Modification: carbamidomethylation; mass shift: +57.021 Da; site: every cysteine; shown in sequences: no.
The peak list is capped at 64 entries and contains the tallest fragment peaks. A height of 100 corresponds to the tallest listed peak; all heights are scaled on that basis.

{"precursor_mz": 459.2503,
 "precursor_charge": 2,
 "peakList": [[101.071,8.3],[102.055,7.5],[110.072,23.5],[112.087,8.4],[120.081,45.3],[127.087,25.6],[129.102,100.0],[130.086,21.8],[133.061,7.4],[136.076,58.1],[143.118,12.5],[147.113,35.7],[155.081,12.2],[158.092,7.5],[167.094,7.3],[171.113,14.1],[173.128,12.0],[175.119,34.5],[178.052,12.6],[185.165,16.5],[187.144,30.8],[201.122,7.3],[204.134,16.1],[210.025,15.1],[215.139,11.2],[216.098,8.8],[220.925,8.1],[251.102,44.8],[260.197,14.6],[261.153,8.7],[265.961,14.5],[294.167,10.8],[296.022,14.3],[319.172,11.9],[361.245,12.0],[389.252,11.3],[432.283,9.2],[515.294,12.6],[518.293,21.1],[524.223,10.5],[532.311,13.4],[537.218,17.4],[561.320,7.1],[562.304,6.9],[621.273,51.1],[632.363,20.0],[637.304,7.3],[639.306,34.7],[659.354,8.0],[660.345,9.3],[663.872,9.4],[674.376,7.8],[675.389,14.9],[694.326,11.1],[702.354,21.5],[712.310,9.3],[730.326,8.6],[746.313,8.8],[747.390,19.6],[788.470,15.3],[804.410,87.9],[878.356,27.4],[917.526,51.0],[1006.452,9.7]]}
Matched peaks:
* 147.113 = y1
* 260.197 = y2
* 361.245 = y3
* 432.283 = y4
* 561.320 = y5
* 632.363 = y6
* 747.390 = y7
* 804.410 = y8
* 171.113 = b2
* 129.102 = y1-18
* 130.086 = y1-17
* 143.118 = a2
* 102.055 = immonium E
Call: IGDAEATLK 99%
Mods: none; Calculated mass: 916.4866 Da; Intensity explained: 29%; Observed mass: 916.486 Da; Order taken from the database: none

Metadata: The proteins underwent trypsin digestion. The software merged each recognised isotope cluster into one peak at charge 1.